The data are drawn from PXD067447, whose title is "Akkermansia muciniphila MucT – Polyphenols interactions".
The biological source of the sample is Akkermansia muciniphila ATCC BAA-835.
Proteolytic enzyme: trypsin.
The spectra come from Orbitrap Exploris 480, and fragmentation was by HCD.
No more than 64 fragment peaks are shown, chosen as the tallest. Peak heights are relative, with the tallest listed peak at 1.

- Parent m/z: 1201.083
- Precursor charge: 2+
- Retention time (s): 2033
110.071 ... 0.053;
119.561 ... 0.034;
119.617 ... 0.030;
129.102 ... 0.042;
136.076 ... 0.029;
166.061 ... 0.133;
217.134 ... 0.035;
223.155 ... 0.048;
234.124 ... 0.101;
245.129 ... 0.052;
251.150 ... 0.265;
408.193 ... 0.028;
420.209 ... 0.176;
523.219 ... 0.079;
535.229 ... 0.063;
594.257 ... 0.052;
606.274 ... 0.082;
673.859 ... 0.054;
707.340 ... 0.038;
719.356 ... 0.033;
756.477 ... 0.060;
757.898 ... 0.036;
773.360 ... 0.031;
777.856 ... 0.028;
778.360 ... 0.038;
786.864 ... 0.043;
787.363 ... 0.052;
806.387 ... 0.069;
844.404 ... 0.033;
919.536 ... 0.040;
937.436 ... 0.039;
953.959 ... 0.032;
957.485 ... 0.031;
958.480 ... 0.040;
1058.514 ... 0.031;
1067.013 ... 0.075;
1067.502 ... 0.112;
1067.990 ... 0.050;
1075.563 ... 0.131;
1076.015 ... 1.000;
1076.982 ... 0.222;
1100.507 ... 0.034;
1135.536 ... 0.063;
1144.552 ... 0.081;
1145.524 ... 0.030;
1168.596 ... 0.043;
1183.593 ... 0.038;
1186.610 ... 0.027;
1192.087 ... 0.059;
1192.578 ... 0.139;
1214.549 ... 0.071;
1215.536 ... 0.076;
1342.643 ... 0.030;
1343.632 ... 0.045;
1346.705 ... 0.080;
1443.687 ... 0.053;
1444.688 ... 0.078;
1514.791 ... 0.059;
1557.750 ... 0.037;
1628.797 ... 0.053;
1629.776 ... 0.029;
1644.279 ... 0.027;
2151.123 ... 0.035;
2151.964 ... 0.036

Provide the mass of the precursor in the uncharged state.
2400.151 Da, obtained as 2 × (m/z − 1.00728).

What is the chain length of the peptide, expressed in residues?
Length: 21 residues.

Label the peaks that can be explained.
[(420.209, "y_4"), (535.229, "y_5"), (606.274, "y_6"), (719.356, "y_7"), (806.387, "y_8"), (937.436, "y_9"), (1100.507, "y_10"), (1215.536, "y_11"), (1343.632, "y_12"), (1444.688, "y_13"), (1557.750, "y_14"), (1628.797, "y_15"), (953.959, "y_17^2"), (1076.015, "y_19^2"), (1144.552, "y_20^2"), (251.150, "b_2"), (773.360, "b_6"), (844.404, "b_7"), (957.485, "b_8"), (1058.514, "b_9"), (1186.610, "b_10"), (129.102, "y_1-18"), (1067.013, "y_19-18^2"), (1067.502, "y_19-17^2"), (1135.536, "y_20-18^2"), (1168.596, "b_10-18"), (223.155, "a_2"), (1192.087, "precursor-18^2"), (1192.578, "precursor-17^2"), (217.134, "internal-PF-28"), (245.129, "internal-PF"), (408.193, "internal-PFY"), (523.219, "internal-PFYD"), (594.257, "internal-PFYDA"), (707.340, "internal-PFYDAL"), (110.071, "immonium H"), (136.076, "immonium Y")]

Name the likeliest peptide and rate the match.
* IHPFYDALTKN[Deamidated]YMSLADGSEK, 85%
* another sequence or form, 15%

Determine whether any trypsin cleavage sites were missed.
1 left uncut: after K10.

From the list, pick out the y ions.
y4, y5, y6, y7, y8, y9, y10, y11, y12, y13, y14, y15, y17, y19 and y20.

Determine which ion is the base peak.
It is y_19^2 at m/z 1076.015: the last 19 residues (PFYDALTKNYMSLADGSEK), charge 2+.

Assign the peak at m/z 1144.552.
The ion observed at m/z 1144.552 is y_20^2. It represents the last 20 residues (HPFYDALTKNYMSLADGSEK), charge 2+.